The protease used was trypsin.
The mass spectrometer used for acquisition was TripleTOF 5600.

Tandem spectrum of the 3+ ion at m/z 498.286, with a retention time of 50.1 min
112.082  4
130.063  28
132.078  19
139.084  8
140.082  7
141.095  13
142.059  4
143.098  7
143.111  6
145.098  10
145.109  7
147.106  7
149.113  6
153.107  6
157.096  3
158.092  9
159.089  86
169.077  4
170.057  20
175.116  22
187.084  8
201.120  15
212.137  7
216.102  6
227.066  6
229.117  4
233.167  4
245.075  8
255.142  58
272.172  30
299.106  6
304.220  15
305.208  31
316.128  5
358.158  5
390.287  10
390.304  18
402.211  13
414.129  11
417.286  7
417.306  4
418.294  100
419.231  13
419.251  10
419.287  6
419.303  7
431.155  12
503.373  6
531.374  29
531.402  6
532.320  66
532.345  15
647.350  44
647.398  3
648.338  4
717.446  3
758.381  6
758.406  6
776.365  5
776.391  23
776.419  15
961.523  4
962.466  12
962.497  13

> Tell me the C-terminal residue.
R (arginine).

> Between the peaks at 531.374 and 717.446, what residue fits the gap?
The residue mass of tryptophan (W) is 186.079, which matches the gap of 186.072.

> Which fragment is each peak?
175.116 → y1 +R
272.172 → y2 +P
419.231 → y3 +F
532.320 → y4 +I
647.350 → y5 +D
776.391 → y6 +E
962.466 → y7 +W
418.294 → b1 +(+304.21)-I
531.374 → b2 +I
717.446 → b3 +W
961.523 → b5 +ED
158.092 → y1-NH3
255.142 → y2-NH3
402.211 → y3-NH3
758.381 → y6-H2O
390.304 → a1
503.373 → a2
201.120 → internal-DI-CO
227.066 → internal-ED-H2O
229.117 → internal-DI
245.075 → internal-ED
316.128 → internal-WE
358.158 → internal-EDI
431.155 → internal-WED
159.089 → imm(W)
305.208 → whole tag

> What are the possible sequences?
1. (+304.21)-IIWEDIFPR 0.99

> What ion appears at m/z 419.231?
The signal at m/z 419.231 corresponds to y3, namely the last 3 residues (FPR), charge 1+.

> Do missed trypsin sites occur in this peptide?
No, none.

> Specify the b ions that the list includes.
b1, b2, b3 and b5.